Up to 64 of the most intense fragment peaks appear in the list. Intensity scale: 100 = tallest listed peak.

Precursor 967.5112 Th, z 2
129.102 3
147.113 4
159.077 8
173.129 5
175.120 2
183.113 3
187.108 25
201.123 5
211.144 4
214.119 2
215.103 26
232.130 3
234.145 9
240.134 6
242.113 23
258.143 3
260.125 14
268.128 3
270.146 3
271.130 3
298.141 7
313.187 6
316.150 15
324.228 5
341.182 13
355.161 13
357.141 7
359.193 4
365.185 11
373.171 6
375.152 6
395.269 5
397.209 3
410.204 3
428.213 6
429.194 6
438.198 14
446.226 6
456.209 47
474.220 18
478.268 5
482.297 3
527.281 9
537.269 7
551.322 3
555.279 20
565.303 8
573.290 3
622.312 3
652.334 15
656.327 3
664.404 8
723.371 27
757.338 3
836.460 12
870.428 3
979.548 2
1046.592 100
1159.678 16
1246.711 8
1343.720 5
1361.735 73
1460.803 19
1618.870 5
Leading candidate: DVTGTVN[+0.9840]SIPLIASSIMSK (near certain)
Chemical formula: C83H144N20O30S
Mass error: +0.0 ppm
Explained intensity: 83%
Bond coverage: 16 of 18
Peak assignments: {"147.11": "y1", "234.15": "y2", "365.19": "y3", "478.27": "y4", "565.30": "y5", "652.33": "y6", "723.37": "y7", "836.46": "y8", "1046.59": "y10", "1159.68": "y11", "1246.71": "y12", "1361.74": "y13", "1460.80": "y14", "1618.87": "y16", "215.10": "b2", "316.15": "b3", "373.17": "b4", "474.22": "b5", "573.29": "b6", "129.10": "y1-H2O", "1343.72": "y13-H2O", "298.14": "b3-H2O", "355.16": "b4-H2O", "456.21": "b5-H2O", "555.28": "b6-H2O", "757.34": "b8-H2O", "870.43": "b9-H2O", "187.11": "a2", "446.23": "a5", "159.08": "internal-TG", "173.13": "internal-VT-CO", "183.11": "internal-VT-H2O", "201.12": "internal-VT", "211.14": "internal-IP", "240.13": "internal-VTG-H2O", "242.11": "internal-TGT-H2O", "258.14": "internal-VTG", "260.13": "internal-TGT", "324.23": "internal-IPL", "359.19": "internal-VTGT", "482.30": "internal-PLIAS"}

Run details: This one is from Bacillus subtilis subsp. subtilis str. 168. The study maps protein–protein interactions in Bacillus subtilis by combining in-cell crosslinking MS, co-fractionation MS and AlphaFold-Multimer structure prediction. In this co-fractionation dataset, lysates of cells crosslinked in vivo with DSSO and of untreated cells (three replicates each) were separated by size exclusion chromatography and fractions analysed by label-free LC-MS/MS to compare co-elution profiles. Sample conditions: strain: 168. The digesting enzyme was trypsin. Measurements were performed with Q Exactive as the instrument.